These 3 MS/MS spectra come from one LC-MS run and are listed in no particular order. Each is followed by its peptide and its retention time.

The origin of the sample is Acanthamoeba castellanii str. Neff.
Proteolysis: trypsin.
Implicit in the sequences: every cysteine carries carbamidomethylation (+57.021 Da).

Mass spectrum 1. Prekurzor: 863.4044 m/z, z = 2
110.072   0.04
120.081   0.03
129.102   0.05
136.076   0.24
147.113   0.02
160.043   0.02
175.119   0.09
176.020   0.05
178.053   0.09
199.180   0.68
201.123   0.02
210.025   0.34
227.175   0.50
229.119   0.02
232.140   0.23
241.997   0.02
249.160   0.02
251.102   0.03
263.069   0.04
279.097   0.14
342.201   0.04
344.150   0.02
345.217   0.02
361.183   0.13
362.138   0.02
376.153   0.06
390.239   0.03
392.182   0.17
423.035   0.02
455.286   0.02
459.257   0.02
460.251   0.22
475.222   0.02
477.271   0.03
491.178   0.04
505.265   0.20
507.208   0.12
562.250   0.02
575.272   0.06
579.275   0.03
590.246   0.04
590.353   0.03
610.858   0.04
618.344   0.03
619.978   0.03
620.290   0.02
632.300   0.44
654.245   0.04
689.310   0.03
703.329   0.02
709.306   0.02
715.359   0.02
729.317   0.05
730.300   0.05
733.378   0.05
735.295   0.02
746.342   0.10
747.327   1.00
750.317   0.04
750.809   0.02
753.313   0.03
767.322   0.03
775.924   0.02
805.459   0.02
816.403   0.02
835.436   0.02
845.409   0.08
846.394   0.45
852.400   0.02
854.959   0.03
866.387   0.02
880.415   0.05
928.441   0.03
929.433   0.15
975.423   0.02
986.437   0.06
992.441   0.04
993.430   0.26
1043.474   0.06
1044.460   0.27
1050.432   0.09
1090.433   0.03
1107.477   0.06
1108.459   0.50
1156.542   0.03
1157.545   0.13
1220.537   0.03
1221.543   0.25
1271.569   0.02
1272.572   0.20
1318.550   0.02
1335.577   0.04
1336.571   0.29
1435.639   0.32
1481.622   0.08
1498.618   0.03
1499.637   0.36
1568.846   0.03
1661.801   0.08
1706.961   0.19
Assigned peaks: 136.076 -> imm Y, 175.119 -> y1, 199.180 -> a2, 201.123 -> internal DL-CO, 227.175 -> b2, 229.119 -> internal DL, 232.140 -> y2, 251.102 -> internal YD-CO, 263.069 -> internal DM(ox), 279.097 -> internal YD, 361.183 -> y3, 362.138 -> internal DM(ox)V, 376.153 -> internal LDM(ox), 390.239 -> b3, 392.182 -> internal IYD, 460.251 -> y4, 475.222 -> internal LDM(ox)V, 477.271 -> a4, 491.178 -> internal DLDM(ox), 505.265 -> b4, 507.208 -> internal YDLD, 575.272 -> y5, 590.353 -> a5, 618.344 -> b5, 632.300 -> y6, 715.359 -> b6-H2O, 729.317 -> y7-H2O, 730.300 -> y7-NH3, 733.378 -> b6, 747.327 -> y7, 750.317 -> y13(2+), 846.394 -> y8, 880.415 -> b7, 929.433 -> y9-CH4SO, 975.423 -> y9-H2O, 993.430 -> y9, 1044.460 -> y10-CH4SO, 1108.459 -> y10, 1157.545 -> y11-CH4SO, 1221.543 -> y11, 1272.572 -> y12-CH4SO, 1318.550 -> y12-H2O, 1336.571 -> y12, 1435.639 -> y13-CH4SO, 1481.622 -> y13-H2O, 1499.637 -> y13
Assignment: LIYDLDM(ox)VN(deam)GDVEGR - very high
RT (min): 27.5

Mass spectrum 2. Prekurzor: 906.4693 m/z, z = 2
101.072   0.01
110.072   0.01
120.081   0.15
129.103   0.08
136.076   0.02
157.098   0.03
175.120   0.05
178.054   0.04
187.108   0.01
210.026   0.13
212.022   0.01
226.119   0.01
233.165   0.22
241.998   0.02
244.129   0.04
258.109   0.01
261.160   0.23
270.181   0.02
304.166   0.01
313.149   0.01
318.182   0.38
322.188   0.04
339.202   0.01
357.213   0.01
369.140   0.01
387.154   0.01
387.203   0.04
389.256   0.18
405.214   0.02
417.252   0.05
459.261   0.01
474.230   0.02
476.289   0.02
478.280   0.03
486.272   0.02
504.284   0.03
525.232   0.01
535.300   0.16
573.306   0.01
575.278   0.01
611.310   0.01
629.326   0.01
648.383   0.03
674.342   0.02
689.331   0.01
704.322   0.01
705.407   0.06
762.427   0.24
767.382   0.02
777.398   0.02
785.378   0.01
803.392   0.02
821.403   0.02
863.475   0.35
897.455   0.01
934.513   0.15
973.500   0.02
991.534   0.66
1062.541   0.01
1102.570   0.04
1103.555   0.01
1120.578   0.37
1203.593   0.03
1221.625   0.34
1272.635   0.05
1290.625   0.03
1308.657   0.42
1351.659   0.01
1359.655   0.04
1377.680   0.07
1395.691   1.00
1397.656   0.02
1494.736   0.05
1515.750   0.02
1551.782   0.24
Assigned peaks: 120.081 -> imm F, 129.103 -> internal GV-CO, 157.098 -> internal GV, 175.120 -> y1, 187.108 -> internal VS, 226.119 -> internal GVS-H2O, 233.165 -> a2, 244.129 -> internal GVS, 258.109 -> internal EGA, 261.160 -> b2, 270.181 -> internal LGV, 304.166 -> internal GVF, 318.182 -> b3, 322.188 -> y2, 357.213 -> internal LGVS, 389.256 -> a4, 417.252 -> b4, 476.289 -> a5, 478.280 -> y4, 486.272 -> b5-H2O, 504.284 -> b5, 535.300 -> y5, 573.306 -> b6-H2O, 611.310 -> y13(2+), 648.383 -> y6, 705.407 -> y7, 762.427 -> y8, 767.382 -> y17-H2O(2+), 803.392 -> b8-H2O, 821.403 -> b8, 863.475 -> y9, 934.513 -> y10, 991.534 -> y11, 1102.570 -> y12-H2O, 1103.555 -> y12-NH3, 1120.578 -> y12, 1221.625 -> y13, 1308.657 -> y14, 1377.680 -> y15-H2O, 1395.691 -> y15, 1551.782 -> y17
Assignment: FLGVSSTEGATGGIGGVFR - very high
RT (min): 32.1

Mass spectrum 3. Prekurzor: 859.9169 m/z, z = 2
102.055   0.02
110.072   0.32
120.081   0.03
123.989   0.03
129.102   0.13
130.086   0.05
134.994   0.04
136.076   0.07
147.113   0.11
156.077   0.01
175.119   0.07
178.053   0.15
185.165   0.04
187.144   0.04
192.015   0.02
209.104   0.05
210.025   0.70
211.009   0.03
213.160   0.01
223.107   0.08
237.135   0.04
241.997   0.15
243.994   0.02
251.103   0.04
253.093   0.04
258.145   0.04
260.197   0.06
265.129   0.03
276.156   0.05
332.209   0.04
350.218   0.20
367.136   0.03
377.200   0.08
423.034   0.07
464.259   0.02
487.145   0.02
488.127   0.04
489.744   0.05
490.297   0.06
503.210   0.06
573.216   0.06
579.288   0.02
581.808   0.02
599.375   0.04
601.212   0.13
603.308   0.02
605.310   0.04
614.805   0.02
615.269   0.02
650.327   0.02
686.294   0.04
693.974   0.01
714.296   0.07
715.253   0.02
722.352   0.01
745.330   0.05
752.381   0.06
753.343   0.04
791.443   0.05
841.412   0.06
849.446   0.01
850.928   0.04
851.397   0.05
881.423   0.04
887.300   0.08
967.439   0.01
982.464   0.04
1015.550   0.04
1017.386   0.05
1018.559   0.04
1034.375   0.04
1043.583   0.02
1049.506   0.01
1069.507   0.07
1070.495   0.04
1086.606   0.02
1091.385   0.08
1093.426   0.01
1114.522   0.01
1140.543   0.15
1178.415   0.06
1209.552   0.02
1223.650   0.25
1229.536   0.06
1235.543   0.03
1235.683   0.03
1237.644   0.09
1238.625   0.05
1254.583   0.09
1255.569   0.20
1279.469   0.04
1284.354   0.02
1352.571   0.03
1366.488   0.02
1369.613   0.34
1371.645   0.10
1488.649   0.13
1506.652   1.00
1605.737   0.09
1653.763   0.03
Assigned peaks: 102.055 -> imm E, 110.072 -> imm H, 120.081 -> imm F, 129.102 -> y1-H2O, 130.086 -> y1-NH3, 147.113 -> y1, 185.165 -> a2, 213.160 -> b2, 237.135 -> internal VH, 258.145 -> y2-H2O, 276.156 -> y2, 332.209 -> b3-H2O, 350.218 -> b3, 367.136 -> internal HNN(deam), 377.200 -> y3, 464.259 -> b4, 490.297 -> y4, 579.288 -> b5, 605.310 -> y5, 615.269 -> b11(2+), 650.327 -> b6, 722.352 -> b13(2+), 745.330 -> y13-NH3(2+), 752.381 -> y6, 851.397 -> prec-NH3(2+), 881.423 -> y7, 967.439 -> b9, 982.464 -> y8, 1069.507 -> y9, 1114.522 -> b10, 1140.543 -> y10, 1229.536 -> b11, 1255.569 -> y11, 1352.571 -> y12-NH3, 1369.613 -> y12, 1488.649 -> y13-H2O, 1506.652 -> y13, 1605.737 -> y14
Assignment: IVHNN(deam)ASTEFDLTEK - high
RT (min): 22.3